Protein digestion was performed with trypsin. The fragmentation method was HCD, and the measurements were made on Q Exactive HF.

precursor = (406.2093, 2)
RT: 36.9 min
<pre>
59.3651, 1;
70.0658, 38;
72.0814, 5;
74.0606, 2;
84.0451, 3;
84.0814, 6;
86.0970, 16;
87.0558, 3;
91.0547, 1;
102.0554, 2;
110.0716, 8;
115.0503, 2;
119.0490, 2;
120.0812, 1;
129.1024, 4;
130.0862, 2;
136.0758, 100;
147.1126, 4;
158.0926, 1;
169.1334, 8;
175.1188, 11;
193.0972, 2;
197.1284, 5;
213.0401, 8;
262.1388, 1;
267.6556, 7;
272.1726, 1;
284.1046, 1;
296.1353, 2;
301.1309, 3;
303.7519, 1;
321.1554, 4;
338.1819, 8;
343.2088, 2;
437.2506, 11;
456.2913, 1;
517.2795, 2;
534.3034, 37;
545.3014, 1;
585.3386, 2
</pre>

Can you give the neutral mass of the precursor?
It comes to 810.404 Da, via (m/z − 1.00728) × 2.

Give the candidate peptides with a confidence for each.
GGYPVYR (0.99)

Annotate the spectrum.
- y1, 175.1188
- y2, 338.1819
- y3, 437.2506
- y4, 534.3034
- y4++, 267.6556
- b2, 115.0503
- y1-NH3, 158.0926
- y2-NH3, 321.1554
- y4-NH3, 517.2795
- a2, 87.0558
- int(PV-CO), 169.1334
- int(PV), 197.1284
- imm P, 70.0658
- imm V, 72.0814
- imm Y, 136.0758